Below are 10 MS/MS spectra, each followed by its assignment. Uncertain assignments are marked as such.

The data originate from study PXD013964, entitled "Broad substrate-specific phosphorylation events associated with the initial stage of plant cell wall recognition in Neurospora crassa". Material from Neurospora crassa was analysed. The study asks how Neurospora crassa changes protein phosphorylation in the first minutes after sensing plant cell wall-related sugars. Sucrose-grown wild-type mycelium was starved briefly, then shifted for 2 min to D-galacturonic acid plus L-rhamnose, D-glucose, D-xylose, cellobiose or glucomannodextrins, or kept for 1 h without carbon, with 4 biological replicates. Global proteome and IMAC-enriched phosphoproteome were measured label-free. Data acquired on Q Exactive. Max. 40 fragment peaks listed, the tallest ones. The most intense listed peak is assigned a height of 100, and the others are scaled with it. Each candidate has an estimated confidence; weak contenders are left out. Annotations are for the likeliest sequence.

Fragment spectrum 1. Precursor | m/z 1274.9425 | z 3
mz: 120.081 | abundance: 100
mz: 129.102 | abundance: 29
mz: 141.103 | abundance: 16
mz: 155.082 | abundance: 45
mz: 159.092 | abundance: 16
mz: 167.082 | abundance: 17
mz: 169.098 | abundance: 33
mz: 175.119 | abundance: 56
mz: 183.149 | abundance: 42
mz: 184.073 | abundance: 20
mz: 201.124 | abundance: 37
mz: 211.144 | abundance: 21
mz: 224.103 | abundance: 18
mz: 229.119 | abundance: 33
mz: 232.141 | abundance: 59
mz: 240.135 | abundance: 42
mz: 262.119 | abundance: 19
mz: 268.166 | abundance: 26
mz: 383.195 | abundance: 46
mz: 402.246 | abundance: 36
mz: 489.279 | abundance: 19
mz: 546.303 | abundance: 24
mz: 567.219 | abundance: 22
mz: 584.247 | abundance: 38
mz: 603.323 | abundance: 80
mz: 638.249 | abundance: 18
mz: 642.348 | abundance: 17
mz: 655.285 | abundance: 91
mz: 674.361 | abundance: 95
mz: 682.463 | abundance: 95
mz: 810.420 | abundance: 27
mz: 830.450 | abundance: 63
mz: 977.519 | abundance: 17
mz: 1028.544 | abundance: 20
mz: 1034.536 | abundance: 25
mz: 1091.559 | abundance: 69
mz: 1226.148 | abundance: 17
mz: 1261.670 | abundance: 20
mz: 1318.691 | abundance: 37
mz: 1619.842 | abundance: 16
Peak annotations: none
Best match: no confident match
Measured neutral mass: 3821.806 Da

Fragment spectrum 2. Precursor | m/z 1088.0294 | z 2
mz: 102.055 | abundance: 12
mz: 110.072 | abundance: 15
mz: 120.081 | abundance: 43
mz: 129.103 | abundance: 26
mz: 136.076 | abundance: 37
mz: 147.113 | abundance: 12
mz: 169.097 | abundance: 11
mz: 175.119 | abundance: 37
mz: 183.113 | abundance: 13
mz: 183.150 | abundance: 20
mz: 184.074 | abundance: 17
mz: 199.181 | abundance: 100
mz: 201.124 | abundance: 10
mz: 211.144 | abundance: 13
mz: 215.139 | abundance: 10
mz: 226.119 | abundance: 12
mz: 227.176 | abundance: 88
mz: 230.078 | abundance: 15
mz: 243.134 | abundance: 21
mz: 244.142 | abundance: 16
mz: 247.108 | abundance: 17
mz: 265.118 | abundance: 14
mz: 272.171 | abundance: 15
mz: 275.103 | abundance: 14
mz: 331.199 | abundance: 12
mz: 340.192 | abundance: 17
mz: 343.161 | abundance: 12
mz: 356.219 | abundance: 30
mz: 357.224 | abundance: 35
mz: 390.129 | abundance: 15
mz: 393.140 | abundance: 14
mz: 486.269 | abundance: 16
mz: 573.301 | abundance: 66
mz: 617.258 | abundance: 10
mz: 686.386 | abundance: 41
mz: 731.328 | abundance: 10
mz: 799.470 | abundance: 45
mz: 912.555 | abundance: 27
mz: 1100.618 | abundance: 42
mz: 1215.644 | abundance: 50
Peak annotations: none
Best match: unidentified
Measured neutral mass: 2174.044 Da

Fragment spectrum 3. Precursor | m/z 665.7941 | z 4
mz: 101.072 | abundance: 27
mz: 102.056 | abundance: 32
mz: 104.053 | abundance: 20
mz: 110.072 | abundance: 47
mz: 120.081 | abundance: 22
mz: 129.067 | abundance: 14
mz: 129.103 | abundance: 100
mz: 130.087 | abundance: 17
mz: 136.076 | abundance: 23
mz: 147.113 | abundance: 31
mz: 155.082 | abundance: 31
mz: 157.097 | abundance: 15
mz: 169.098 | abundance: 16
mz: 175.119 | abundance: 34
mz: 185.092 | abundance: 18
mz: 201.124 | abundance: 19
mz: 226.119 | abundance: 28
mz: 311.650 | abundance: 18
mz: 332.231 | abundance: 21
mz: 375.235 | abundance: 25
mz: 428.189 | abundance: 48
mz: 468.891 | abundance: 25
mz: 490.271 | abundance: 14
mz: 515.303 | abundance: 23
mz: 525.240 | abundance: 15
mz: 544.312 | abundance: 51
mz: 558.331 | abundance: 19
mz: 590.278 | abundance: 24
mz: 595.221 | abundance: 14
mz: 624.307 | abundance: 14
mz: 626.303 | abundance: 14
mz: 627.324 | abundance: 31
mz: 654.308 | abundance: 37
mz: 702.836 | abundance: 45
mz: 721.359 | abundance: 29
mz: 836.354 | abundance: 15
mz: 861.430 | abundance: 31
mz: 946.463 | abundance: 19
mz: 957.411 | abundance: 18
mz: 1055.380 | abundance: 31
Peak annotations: none
Best match: unknown
Measured neutral mass: 2659.147 Da

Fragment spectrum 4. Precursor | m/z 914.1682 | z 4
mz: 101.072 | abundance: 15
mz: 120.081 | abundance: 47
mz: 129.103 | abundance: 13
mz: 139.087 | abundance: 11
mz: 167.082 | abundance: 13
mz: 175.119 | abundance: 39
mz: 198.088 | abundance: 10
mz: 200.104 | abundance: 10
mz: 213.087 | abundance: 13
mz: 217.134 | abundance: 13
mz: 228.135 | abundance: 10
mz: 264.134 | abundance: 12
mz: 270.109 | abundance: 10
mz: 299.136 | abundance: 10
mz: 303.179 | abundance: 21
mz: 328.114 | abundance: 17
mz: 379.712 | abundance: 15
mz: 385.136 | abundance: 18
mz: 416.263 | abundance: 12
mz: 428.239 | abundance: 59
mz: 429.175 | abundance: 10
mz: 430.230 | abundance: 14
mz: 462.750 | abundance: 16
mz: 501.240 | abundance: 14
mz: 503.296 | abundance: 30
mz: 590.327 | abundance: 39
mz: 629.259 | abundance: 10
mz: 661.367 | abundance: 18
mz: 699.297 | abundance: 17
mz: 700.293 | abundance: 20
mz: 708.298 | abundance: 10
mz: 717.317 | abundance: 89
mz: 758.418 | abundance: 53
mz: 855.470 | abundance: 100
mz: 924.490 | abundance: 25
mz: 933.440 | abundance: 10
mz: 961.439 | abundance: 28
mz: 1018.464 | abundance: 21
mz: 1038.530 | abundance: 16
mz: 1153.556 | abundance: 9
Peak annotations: none
Best match: unknown
Measured neutral mass: 3652.644 Da

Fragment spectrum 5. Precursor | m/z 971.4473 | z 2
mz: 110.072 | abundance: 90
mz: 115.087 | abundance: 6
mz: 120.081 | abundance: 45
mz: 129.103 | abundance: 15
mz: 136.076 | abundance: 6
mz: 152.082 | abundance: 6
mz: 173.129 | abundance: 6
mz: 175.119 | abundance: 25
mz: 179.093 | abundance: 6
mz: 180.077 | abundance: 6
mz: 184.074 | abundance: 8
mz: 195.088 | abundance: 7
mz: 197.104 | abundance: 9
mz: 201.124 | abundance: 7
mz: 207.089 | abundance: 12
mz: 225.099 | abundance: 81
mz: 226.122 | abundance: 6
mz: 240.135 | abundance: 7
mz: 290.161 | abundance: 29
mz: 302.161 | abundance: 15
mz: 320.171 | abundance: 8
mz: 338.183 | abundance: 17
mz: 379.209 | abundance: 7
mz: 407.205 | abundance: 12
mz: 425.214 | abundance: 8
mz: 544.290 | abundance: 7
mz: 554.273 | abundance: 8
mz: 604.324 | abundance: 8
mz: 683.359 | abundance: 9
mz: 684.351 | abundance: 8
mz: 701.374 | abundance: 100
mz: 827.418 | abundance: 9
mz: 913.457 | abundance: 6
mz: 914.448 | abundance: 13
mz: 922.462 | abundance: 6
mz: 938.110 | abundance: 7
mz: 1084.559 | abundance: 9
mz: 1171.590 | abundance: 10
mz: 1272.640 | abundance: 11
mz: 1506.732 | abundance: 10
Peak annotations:
ion	m/z
y7	701.37
imm. H	110.07
b2	225.10
imm. F	120.08
y1	175.12
b3	338.18
y10-98	914.45
b2-18	207.09
b4-18	407.21
y14-98	1272.64
y13-98	1171.59
y16-98	1506.73
y9-98	827.42
a2	197.10
y12-98	1084.56
b3-18	320.17
b5-18	554.27
y7-17	684.35
y6	604.32
b4	425.21
internal SI	201.12
y3	379.21
internal PGA	226.12
internal SI-28	173.13
p-98(2+)	922.46
Best match: HSISFTSGLSGS[Phospho]PPGAGFR (0.95)
Formula: C82H125N24O29P; Mass error: +1.0 ppm; Matched intensity: 79%; Measured neutral mass: 1940.880 Da

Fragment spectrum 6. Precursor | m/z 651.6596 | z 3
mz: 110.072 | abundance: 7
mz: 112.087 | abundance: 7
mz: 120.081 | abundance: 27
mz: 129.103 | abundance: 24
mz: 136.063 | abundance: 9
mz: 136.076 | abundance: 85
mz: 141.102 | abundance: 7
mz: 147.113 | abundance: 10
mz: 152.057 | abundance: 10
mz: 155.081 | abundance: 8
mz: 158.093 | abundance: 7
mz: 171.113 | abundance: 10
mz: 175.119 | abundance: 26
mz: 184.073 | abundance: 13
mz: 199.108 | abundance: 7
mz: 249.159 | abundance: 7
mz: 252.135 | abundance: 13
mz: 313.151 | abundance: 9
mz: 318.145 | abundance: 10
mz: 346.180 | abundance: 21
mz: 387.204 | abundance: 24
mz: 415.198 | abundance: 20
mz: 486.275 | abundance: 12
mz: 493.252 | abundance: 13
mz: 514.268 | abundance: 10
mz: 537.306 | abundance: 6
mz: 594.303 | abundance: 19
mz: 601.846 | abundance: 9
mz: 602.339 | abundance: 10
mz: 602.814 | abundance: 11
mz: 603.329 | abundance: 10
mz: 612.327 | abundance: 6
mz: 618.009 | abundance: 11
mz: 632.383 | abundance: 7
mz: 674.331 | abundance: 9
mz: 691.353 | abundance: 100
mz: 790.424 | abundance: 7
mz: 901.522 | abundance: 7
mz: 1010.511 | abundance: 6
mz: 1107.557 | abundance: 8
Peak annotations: none
Best match: not identified
Measured neutral mass: 1951.957 Da

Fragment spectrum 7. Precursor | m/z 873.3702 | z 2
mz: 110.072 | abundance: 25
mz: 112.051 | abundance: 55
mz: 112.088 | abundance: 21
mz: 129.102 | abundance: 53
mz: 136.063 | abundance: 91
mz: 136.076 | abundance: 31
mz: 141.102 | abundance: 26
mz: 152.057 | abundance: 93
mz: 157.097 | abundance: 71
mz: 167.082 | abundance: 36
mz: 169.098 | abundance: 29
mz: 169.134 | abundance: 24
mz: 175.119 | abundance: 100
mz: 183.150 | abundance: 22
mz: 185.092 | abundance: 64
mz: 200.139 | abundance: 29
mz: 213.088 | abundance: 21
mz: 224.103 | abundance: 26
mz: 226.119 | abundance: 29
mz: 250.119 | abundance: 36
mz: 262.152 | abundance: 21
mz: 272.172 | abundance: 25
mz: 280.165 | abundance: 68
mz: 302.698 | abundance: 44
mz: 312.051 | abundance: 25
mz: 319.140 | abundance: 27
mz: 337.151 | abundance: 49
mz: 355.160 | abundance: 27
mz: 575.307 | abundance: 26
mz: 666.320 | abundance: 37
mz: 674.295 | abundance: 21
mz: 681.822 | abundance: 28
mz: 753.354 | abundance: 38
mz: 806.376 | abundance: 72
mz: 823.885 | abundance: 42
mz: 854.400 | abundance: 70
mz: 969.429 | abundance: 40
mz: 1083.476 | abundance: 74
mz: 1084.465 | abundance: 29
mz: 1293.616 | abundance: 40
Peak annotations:
ion	m/z
y1	175.12
y10	1083.48
a2	157.10
y8	854.40
b2	185.09
y12	1293.62
y9	969.43
y7	753.35
y6	666.32
b2-18	167.08
imm. Y	136.08
y10+i	1084.47
y13-98(2+)	681.82
b4-98	355.16
y2	262.15
imm. R-17	112.09
Best match: SPTS[Phospho]PLNDTSGPYSSR (0.90); S[Phospho]PTSPLNDTSGPYSSR (0.05)
Formula: C69H109N20O31P; Mass error: -2.7 ppm; Matched intensity: 43%; Measured neutral mass: 1744.726 Da

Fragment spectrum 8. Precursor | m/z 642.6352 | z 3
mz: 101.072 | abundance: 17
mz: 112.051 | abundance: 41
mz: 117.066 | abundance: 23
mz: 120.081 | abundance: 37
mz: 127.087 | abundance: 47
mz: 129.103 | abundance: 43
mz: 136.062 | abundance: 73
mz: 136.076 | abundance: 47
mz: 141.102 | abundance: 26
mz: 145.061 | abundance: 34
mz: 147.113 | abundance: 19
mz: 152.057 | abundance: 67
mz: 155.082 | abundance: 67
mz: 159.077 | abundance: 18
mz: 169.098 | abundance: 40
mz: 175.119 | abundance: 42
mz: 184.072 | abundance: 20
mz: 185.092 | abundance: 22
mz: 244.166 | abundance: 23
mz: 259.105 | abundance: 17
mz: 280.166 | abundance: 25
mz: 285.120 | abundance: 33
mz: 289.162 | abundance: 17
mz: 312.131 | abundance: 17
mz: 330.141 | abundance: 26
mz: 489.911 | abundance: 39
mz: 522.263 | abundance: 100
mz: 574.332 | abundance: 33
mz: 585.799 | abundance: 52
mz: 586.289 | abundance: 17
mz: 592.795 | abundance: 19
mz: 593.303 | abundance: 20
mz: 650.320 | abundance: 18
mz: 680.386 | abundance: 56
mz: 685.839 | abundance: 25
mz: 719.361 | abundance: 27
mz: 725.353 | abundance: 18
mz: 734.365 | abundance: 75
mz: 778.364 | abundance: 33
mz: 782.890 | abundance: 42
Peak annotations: none
Best match: not identified
Measured neutral mass: 1924.884 Da

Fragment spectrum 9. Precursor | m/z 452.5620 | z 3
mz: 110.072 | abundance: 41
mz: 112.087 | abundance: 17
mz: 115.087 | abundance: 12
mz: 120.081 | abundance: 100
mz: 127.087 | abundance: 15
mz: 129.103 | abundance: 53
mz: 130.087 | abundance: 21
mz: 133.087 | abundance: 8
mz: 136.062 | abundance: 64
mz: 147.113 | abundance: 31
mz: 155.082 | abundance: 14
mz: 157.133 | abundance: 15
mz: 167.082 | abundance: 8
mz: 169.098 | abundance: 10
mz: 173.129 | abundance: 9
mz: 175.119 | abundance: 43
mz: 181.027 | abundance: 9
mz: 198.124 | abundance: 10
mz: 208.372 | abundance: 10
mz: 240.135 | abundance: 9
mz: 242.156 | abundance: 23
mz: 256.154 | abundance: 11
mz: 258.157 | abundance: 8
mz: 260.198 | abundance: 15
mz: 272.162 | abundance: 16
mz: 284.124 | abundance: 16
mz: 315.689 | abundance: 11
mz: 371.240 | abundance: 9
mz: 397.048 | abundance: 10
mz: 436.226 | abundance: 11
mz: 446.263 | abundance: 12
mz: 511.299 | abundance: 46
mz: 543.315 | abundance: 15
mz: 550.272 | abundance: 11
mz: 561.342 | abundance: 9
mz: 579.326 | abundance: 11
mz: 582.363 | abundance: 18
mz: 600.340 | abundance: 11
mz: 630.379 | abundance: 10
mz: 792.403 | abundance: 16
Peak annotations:
ion	m/z
imm. F	120.08
y1-18	129.10
b5-98	511.30
y1	147.11
y1-17	130.09
imm. R-17	112.09
internal PGE	284.12
y5(2+)	272.16
y5	543.32
y2	260.20
y4	446.26
y6	600.34
b5-98(2+)	256.15
b3	371.24
b2	258.16
Best match: RTLT[Phospho]GFGPGEIK (0.98)
Formula: C57H95N16O20P; Mass error: -0.3 ppm; Matched intensity: 48%; Measured neutral mass: 1354.664 Da

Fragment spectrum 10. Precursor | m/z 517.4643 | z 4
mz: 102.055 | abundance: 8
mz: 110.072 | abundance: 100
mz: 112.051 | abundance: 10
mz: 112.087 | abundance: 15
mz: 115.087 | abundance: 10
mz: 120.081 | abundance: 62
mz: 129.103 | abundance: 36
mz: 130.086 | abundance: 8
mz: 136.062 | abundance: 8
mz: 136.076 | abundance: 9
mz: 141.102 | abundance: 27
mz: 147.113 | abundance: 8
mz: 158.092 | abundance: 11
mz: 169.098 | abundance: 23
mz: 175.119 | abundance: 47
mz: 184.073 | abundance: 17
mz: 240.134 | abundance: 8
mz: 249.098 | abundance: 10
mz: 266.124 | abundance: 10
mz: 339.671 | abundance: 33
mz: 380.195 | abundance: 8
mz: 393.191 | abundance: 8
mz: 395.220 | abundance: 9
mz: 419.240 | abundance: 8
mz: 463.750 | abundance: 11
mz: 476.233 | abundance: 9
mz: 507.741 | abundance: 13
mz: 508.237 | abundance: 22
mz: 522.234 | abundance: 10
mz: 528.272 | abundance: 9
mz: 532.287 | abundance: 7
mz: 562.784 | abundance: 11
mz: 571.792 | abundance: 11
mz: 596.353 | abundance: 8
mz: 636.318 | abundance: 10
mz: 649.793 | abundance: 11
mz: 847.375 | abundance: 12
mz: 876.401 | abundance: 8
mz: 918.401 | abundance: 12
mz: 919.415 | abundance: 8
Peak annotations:
ion	m/z
imm. H	110.07
imm. F	120.08
y1	175.12
imm. R-17	112.09
y7(2+)	463.75
y1-17	158.09
y9-98(2+)	562.78
b2-17	249.10
b2	266.12
y10-98(2+)	636.32
y8(2+)	528.27
imm. Y	136.08
y6(2+)	395.22
imm. E	102.06
y4	532.29
Best match: HQDSDDFS[Phospho]EHTRPYPR (0.75); HQDS[Phospho]DDFSEHTRPYPR (0.20)
Measured neutral mass: 2065.828 Da